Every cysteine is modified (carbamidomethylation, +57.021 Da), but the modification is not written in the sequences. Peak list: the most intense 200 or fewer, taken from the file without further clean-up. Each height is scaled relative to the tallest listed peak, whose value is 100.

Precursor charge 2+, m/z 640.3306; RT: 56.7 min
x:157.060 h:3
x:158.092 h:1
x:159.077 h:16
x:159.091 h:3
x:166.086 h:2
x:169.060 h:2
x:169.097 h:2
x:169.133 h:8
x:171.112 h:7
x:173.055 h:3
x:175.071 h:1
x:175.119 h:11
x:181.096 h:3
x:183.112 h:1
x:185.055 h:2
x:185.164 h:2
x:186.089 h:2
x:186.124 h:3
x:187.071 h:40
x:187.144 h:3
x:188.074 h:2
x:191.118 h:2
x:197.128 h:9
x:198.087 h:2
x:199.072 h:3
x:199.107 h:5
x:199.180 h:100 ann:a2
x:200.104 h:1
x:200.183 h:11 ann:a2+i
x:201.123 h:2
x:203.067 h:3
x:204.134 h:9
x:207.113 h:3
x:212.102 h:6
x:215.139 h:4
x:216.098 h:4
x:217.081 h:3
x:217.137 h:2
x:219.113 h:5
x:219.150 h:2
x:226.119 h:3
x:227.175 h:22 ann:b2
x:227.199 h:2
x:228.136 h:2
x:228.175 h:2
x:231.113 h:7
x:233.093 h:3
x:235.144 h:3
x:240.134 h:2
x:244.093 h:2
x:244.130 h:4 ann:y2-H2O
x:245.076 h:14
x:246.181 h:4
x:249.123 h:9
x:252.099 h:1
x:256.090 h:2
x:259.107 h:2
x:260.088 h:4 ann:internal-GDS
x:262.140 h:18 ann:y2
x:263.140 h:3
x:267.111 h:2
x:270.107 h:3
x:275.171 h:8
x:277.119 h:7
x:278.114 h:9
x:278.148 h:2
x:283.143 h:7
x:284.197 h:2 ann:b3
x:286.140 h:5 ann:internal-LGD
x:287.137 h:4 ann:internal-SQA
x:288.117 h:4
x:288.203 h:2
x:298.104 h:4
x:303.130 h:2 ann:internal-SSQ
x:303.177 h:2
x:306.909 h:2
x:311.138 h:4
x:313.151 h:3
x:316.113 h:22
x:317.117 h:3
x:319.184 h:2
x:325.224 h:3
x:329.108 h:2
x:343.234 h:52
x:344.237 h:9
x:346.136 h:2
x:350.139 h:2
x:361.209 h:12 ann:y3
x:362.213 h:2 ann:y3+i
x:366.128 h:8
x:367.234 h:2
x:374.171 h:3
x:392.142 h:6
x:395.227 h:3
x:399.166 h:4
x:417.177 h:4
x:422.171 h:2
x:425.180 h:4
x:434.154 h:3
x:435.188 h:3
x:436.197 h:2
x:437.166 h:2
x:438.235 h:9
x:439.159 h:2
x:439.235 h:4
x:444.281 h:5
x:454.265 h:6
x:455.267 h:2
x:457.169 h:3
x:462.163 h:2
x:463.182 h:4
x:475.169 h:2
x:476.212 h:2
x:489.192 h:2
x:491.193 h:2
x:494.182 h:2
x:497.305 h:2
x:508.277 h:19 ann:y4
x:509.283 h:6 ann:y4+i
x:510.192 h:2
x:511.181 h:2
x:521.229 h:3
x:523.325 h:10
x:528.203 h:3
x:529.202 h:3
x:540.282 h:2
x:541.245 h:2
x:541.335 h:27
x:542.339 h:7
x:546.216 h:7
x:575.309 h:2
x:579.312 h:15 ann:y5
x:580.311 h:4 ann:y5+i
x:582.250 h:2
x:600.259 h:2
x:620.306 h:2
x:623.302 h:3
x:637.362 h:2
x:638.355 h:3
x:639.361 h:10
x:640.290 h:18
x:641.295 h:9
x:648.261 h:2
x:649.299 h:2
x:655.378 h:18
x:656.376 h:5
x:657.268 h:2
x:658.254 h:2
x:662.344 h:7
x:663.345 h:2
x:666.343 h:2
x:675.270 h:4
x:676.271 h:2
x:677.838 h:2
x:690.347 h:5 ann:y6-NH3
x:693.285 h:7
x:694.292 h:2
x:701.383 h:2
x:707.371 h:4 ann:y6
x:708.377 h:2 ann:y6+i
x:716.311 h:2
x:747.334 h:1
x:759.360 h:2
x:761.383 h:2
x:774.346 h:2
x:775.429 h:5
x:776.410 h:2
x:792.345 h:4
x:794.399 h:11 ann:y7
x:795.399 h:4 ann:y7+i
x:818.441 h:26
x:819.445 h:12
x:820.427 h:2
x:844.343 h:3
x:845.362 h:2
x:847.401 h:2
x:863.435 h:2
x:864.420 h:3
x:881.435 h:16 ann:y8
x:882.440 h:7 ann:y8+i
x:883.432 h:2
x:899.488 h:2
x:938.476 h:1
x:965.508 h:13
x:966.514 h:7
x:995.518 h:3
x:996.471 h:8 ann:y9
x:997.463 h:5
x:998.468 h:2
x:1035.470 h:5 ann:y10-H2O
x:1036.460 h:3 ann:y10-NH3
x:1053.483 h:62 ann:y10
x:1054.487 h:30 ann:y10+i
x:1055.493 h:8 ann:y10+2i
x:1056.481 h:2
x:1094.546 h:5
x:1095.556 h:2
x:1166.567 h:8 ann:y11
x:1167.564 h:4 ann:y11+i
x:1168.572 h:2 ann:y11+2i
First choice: LLGDSSQAFVDK
Probability: 99%
Runners-up: none in contention
Chemical formula: C56H90N14O20
Monoisotopic mass: 1278.6456 Da
Precursor error: +0.8 ppm
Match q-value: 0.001
Precursor neutral mass: 1278.647 Da
Order not shown by the fragments: D11-K12

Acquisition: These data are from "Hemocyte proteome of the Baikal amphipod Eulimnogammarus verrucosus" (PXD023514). Recorded for this sample: organism: Eulimnogammarus verrucosus; material: hemocytes. enzyme=trypsin. Instrument used: Q Exactive.